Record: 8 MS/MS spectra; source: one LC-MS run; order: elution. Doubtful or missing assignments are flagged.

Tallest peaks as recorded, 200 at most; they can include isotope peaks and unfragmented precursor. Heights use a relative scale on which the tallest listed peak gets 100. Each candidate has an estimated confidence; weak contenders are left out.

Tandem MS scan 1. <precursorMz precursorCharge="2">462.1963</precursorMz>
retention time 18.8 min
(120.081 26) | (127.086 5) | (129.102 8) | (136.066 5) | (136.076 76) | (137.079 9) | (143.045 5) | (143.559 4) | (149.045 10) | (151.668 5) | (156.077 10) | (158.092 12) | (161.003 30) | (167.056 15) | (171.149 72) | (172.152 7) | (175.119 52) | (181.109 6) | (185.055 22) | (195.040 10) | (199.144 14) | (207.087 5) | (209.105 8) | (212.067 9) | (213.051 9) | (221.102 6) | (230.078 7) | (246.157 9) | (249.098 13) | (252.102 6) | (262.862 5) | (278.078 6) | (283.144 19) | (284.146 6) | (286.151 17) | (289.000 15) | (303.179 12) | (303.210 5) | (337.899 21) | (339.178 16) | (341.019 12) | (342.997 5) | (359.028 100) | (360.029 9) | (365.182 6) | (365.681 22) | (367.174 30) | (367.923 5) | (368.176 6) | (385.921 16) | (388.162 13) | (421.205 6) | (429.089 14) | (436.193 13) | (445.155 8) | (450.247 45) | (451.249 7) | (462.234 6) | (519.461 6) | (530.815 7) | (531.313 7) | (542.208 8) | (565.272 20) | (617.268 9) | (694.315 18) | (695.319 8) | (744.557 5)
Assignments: 175.12: y1 +R; 303.18: y2 +Q; 450.25: y3 +F; 565.27: y4 +D; 283.14: y4++; 694.32: y5 +E; 230.08: b2 +DN; 158.09: y1-NH3; 286.15: y2-NH3; 212.07: b2-H2O; 213.05: b2-NH3; 120.08: immonium F; 451.25: y3 iso1; 695.32: y5 iso1
Assignment: DNEDFQR (85%)
Mods: none | Error: -0.0 ppm | Backbone bonds with an ion: 5 of 6 | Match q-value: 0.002 | Precursor neutral mass: 922.378 Da

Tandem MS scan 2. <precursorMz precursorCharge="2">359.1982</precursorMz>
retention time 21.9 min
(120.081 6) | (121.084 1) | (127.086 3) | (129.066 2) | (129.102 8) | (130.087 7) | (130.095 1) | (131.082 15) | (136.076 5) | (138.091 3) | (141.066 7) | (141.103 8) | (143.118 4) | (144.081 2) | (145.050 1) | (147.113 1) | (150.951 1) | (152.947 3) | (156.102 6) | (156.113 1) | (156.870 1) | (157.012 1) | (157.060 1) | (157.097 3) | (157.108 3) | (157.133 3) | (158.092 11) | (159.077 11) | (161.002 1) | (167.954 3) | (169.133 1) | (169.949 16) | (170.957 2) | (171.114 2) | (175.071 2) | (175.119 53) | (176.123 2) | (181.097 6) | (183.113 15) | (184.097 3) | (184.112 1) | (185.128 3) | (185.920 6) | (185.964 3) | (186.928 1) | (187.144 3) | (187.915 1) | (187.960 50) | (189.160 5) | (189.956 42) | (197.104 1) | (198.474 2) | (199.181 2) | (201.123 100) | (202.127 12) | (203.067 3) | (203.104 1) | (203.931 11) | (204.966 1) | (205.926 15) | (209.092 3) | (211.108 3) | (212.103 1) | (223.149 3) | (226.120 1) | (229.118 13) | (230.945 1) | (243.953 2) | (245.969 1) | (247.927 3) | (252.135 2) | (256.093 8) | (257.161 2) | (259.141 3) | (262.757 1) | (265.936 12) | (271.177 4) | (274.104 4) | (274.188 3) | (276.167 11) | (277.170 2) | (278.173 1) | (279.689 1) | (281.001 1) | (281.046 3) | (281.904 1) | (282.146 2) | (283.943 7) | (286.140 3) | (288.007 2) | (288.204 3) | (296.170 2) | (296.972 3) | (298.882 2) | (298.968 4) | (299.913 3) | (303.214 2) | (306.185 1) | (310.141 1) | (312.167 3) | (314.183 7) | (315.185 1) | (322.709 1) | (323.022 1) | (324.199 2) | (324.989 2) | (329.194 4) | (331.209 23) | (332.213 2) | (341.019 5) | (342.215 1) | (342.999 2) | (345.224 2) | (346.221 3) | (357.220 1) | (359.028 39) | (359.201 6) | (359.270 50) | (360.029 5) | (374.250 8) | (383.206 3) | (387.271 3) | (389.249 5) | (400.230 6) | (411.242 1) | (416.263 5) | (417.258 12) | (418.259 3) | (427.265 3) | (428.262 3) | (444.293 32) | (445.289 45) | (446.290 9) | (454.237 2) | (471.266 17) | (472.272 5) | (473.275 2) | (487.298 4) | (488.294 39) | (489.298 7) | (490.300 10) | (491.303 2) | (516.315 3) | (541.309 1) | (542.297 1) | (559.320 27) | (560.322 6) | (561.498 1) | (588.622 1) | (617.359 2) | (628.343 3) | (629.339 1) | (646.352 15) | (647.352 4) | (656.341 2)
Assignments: 175.12: y1 +R; 274.19: y2 +V; 331.21: y3 +G; 444.29: y4 +L; 559.32: y5 +D; 646.35: y6 +S; 159.08: b2 +AS; 274.10: b3 +D; 157.11: y1-H2O; 158.09: y1-NH3; 257.16: y2-NH3; 314.18: y3-NH3; 427.27: y4-NH3; 541.31: y5-H2O; 542.30: y5-NH3; 628.34: y6-H2O; 141.07: b2-H2O; 256.09: b3-H2O; 131.08: a2; 359.20: precursor++; 286.14: DLG internal; 176.12: y1 iso1; 315.19: y3-NH3 iso1; 332.21: y3 iso1; 560.32: y5 iso1; 647.35: y6 iso1
Assignment: ASDLGVR (95%)
Mods: none | Error: +0.2 ppm | Backbone bonds with an ion: 6 of 6 | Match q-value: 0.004 | Precursor neutral mass: 716.382 Da

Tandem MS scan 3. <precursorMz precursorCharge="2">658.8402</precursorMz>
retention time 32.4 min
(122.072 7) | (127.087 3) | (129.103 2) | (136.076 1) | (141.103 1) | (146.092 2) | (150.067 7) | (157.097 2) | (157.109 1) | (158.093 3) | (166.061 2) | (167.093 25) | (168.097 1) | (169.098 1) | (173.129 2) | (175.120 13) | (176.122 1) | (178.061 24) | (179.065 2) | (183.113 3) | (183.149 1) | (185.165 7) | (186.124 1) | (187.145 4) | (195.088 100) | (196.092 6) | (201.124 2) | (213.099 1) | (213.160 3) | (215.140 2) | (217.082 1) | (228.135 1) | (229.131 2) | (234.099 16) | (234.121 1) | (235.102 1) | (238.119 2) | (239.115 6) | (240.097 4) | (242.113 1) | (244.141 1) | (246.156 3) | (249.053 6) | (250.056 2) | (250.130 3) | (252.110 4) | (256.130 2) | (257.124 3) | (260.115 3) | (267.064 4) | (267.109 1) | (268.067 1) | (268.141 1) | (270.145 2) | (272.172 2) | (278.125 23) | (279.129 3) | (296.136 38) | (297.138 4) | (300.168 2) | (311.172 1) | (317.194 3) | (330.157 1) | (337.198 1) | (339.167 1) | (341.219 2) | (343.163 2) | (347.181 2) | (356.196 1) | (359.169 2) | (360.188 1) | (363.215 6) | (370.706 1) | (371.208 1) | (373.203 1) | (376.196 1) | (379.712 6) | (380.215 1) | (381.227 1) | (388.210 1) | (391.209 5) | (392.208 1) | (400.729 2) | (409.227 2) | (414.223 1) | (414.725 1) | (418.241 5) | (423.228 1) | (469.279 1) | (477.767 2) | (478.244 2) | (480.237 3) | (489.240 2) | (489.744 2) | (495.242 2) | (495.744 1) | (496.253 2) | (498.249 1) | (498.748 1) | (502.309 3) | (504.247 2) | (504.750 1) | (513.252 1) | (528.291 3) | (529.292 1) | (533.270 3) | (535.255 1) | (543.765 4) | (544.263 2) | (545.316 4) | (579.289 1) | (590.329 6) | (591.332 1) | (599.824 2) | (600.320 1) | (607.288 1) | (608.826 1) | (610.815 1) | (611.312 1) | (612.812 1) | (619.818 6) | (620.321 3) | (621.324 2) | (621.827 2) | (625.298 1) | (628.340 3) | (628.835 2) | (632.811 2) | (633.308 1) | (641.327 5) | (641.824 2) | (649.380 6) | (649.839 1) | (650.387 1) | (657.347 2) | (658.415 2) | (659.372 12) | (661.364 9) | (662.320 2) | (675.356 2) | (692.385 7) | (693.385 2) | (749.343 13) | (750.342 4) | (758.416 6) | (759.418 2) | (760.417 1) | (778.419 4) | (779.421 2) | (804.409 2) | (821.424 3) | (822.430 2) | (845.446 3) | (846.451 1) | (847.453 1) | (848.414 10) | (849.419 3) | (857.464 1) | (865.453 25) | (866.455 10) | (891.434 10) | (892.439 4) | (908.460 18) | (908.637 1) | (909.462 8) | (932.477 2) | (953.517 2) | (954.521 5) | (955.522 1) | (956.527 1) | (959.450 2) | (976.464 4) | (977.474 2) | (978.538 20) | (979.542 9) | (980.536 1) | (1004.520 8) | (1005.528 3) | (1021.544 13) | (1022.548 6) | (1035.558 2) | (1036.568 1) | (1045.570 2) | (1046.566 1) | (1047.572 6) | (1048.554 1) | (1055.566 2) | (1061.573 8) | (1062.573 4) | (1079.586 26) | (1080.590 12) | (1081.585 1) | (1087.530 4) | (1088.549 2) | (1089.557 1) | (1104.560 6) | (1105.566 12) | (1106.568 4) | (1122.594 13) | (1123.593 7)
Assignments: 175.12: y1 +R; 246.16: y2 +A; 418.24: y4 +AT; 533.27: y5 +D; 662.32: y6 +E; 749.34: y7 +S; 848.41: y8 +V; 976.46: y9 +Q; 213.16: b2 +LV; 341.22: b3 +Q; 469.28: b4 +Q; 157.11: y1-H2O; 158.09: y1-NH3; 229.13: y2-NH3; 959.45: y9-NH3; 543.77: y10-H2O++; 185.17: a2; 649.84: precursor-H2O++; 176.12: y1 iso1; 544.26: y10-H2O++ iso1; 750.34: y7 iso1; 849.42: y8 iso1; 977.47: y9 iso1
Assignment: LVQQVSEDATAR (90%)
Mods: none | Error: -5.6 ppm | Backbone bonds with an ion: 9 of 11 | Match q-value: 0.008 | Precursor neutral mass: 1315.666 Da

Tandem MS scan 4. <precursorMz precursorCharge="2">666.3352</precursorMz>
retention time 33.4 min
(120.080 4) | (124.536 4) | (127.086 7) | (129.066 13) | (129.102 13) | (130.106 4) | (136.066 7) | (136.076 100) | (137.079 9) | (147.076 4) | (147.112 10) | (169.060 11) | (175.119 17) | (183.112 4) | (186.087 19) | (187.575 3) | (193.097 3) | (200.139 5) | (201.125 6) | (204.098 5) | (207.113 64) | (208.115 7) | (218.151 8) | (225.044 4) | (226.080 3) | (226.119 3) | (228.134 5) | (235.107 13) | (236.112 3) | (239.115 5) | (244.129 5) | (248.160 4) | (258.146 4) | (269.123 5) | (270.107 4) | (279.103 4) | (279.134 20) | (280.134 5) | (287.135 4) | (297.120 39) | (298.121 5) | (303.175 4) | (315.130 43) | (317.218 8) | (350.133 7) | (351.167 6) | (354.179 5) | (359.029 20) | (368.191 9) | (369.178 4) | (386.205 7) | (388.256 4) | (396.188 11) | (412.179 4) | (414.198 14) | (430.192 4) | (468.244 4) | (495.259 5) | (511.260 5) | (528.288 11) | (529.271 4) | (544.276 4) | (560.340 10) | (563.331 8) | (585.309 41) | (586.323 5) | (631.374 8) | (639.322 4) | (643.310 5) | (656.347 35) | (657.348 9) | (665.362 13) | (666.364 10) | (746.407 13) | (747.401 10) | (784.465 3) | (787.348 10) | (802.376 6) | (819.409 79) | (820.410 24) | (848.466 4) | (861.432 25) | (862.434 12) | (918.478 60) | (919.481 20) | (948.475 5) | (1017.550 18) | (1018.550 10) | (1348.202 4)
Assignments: 175.12: y1 +R; 303.18: y2 +Q; 528.29: y4 +PQ; 585.31: y5 +G; 656.35: y6 +A; 819.41: y7 +Y; 918.48: y8 +V; 1017.55: y9 +V; 315.13: b3 +EGQ; 414.20: b4 +V; 511.26: y4-NH3; 639.32: y6-NH3; 802.38: y7-NH3; 169.06: b2-H2O; 297.12: b3-H2O; 396.19: b4-H2O; 495.26: b5-H2O; 287.14: a3; 386.21: a4; 129.07: AG internal; 186.09: GQ internal; 200.14: QV-CO internal; 207.11: YA-CO internal; 226.12: PQ internal; 228.13: QV internal; 235.11: YA internal; 354.18: PQQ internal; 136.08: immonium Y; 137.08: immonium Y iso1; 208.12: YA-CO internal iso1; 236.11: YA internal iso1; 298.12: b3-H2O iso1; 657.35: y6 iso1; 820.41: y7 iso1; 919.48: y8 iso1; 1018.55: y9 iso1
Assignment: EGQVVYAGPQQR (90%)
Mods: none | Error: -5.3 ppm | Backbone bonds with an ion: 8 of 11 | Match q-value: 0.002 | Precursor neutral mass: 1330.656 Da

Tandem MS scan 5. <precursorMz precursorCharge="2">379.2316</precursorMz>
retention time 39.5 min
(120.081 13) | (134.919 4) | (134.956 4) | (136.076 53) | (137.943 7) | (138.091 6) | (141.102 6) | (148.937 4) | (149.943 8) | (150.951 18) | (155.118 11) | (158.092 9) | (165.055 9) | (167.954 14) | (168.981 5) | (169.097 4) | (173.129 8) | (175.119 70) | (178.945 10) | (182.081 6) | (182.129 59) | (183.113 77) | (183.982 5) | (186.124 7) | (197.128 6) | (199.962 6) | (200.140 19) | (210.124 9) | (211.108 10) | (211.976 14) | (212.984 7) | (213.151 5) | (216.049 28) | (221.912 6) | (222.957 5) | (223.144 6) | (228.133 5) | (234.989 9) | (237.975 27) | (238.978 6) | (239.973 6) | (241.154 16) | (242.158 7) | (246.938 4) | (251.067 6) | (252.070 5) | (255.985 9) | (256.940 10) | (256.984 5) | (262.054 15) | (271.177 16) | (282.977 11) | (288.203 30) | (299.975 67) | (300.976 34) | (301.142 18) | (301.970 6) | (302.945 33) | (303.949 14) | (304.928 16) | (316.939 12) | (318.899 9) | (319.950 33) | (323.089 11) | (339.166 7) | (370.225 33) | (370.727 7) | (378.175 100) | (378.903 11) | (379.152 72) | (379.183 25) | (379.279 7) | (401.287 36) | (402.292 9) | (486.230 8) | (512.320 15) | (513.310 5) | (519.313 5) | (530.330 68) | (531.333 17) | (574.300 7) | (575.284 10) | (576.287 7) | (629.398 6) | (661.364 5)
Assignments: 175.12: y1 +R; 288.20: y2 +L; 401.29: y3 +I; 530.33: y4 +E; 629.40: y5 +V; 228.13: b3 +AGV; 158.09: y1-NH3; 271.18: y2-NH3; 512.32: y4-H2O; 210.12: b3-H2O; 339.17: b4-H2O; 200.14: a3; 370.23: precursor-H2O++; 370.73: precursor-H2O++ iso1; 402.29: y3 iso1; 531.33: y4 iso1
Assignment: AGVEILR (90%)
Mods: none | Error: -1.0 ppm | Backbone bonds with an ion: 5 of 6 | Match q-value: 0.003 | Precursor neutral mass: 756.449 Da

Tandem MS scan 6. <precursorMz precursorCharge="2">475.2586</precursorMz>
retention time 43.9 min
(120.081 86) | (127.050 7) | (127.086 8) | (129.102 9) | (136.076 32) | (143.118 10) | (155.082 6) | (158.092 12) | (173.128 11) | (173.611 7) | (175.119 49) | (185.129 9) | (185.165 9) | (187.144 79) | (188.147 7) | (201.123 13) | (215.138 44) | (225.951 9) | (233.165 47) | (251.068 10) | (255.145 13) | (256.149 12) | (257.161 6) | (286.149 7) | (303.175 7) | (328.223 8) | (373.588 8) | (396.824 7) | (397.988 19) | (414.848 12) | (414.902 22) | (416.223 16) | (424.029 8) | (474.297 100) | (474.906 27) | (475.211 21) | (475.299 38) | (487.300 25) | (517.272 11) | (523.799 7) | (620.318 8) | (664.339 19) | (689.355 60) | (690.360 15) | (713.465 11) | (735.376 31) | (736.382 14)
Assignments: 175.12: y1 +R; 416.22: y4 +PSG; 517.27: y5 +T; 664.34: y6 +F; 735.38: y7 +A; 215.14: b2 +TL; 158.09: y1-NH3; 187.14: a2; 185.13: LA internal; 120.08: immonium F; 188.15: a2 iso1; 736.38: y7 iso1
Assignment: TLAFTPSGR (90%)
Mods: none | Error: -0.2 ppm | Backbone bonds with an ion: 5 of 8 | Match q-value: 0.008 | Precursor neutral mass: 948.503 Da

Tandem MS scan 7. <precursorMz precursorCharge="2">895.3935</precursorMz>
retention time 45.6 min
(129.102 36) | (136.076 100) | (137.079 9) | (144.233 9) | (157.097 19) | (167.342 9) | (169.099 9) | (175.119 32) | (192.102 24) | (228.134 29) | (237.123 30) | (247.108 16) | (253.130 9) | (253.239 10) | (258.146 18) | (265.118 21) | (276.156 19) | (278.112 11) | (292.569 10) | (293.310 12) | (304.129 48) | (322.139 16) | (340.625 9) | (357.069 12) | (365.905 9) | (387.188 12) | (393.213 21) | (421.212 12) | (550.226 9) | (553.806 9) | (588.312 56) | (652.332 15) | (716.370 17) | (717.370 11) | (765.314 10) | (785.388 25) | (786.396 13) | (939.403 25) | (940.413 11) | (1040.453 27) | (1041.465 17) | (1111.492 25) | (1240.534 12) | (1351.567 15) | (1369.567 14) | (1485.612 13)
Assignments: 276.16: y2 +EK; 652.33: y5 +YNV; 939.40: y8 +GDD; 1040.45: y9 +T; 1111.49: y10 +A; 1240.53: y11 +E; 1369.57: y12 +E; 265.12: b2 +YT; 322.14: b3 +G; 421.21: b4 +V; 129.10: y1-H2O; 258.15: y2-H2O; 1351.57: y12-H2O; 247.11: b2-H2O; 304.13: b3-H2O; 237.12: a2; 393.21: a4; 157.10: GV internal; 278.11: YN internal; 387.19: TGVE internal; 136.08: immonium Y; 137.08: immonium Y iso1; 940.41: y8 iso1; 1041.47: y9 iso1
Assignment: YTGVEEATGDDYNVEK (99%)
Mods: none | Error: +1.9 ppm | Backbone bonds with an ion: 9 of 15 | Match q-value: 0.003 | Precursor neutral mass: 1788.772 Da

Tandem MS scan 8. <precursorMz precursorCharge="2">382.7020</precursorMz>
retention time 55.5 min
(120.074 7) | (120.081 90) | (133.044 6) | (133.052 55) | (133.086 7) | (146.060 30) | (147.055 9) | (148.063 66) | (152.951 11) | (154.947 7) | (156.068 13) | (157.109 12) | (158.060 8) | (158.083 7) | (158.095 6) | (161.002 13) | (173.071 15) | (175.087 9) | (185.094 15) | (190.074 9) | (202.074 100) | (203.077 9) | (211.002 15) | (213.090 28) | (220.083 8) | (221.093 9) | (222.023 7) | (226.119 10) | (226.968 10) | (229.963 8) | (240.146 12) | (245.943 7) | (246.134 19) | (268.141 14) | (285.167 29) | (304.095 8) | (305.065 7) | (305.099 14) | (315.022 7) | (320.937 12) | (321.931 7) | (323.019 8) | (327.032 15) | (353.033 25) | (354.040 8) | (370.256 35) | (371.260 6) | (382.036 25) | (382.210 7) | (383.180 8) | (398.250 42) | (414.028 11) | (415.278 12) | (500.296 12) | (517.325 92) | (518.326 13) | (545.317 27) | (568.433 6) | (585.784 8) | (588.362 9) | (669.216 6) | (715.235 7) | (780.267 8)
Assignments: no assignments
Assignment: not identified
Precursor neutral mass: 763.389 Da

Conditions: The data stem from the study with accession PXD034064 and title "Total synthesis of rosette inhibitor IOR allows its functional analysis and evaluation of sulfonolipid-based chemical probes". Protease used: trypsin.